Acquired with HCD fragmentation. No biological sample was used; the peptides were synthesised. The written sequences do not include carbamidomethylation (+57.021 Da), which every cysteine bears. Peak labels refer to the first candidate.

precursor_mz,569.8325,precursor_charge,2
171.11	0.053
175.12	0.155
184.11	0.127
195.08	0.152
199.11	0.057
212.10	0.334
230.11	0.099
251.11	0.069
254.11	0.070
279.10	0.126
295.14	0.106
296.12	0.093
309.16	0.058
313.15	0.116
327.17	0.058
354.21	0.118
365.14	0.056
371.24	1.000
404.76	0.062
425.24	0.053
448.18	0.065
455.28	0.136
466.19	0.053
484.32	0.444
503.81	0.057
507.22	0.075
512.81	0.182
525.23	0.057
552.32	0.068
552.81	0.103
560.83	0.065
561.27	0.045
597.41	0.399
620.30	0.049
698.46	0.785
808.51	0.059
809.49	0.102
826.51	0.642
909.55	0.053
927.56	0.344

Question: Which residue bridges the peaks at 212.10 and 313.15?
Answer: A difference of 101.05 is observed; it matches threonine (T), residue mass 101.05.

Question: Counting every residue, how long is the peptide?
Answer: It has 10 residues.

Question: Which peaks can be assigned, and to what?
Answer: y1 +R at 175.12; y3 +PV at 371.24; y4 +I at 484.32; y5 +L at 597.41; y6 +T at 698.46; y7 +Q at 826.51; y8 +T at 927.56; y9^2 +P at 512.81; b2 +NP at 212.10; b3 +T at 313.15; y3-NH3 at 354.21; y7-H2O at 808.51; y7-NH3 at 809.49; y7-H2O^2 at 404.76; y8-H2O at 909.55; y8-H2O^2 at 455.28; y9-H2O^2 at 503.81; b2-NH3 at 195.08; b3-H2O at 295.14; b3-NH3 at 296.12; b5-NH3 at 525.23; a2 at 184.11; precursor-H2O^2 at 560.83; int PT-CO at 171.11; int PT at 199.11; int TQ at 230.11; int PTQ-H2O at 309.16; int PTQ at 327.17

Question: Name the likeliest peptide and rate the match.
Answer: NPTQTLIPVR
Certainty: very strong

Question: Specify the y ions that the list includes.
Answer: y1, y3, y4, y5, y6, y7, y8 and y9.

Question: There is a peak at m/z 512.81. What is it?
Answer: At m/z 512.81 the ion is y9^2, which denotes the last 9 residues (PTQTLIPVR), charge 2+.